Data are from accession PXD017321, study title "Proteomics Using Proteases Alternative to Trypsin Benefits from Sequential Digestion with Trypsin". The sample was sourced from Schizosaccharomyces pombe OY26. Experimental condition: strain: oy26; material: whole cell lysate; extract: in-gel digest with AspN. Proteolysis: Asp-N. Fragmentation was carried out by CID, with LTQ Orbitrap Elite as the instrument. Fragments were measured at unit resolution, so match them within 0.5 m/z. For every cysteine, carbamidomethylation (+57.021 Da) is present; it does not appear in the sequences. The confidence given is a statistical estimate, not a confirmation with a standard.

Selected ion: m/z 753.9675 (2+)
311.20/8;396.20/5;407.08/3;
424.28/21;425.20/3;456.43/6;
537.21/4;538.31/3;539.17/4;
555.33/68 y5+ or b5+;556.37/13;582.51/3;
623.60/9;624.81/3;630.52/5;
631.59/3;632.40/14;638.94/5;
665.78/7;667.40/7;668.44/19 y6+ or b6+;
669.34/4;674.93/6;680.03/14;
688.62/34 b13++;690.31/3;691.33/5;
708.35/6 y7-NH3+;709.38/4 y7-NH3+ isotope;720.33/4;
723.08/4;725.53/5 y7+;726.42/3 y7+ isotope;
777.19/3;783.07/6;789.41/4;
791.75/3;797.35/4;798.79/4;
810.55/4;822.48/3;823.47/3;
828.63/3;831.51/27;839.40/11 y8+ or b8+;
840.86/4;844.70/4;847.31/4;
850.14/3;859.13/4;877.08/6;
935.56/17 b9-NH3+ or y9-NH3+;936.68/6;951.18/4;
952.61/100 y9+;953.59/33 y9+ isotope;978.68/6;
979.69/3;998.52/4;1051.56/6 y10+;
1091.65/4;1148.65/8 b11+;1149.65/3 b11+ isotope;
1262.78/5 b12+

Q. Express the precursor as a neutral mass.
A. It comes to 1505.920 Da, via (m/z − 1.00728) × 2.

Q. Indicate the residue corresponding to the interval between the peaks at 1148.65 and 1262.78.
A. The gap equals 114.13 and corresponds to asparagine (N), which has a residue mass of 114.04.

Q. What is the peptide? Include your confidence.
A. DKIVVLNGIPVNII
Certainty: 99%

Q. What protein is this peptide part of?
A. Coatomer subunit beta (sec26, Q9UUF7), residues 813 to 826.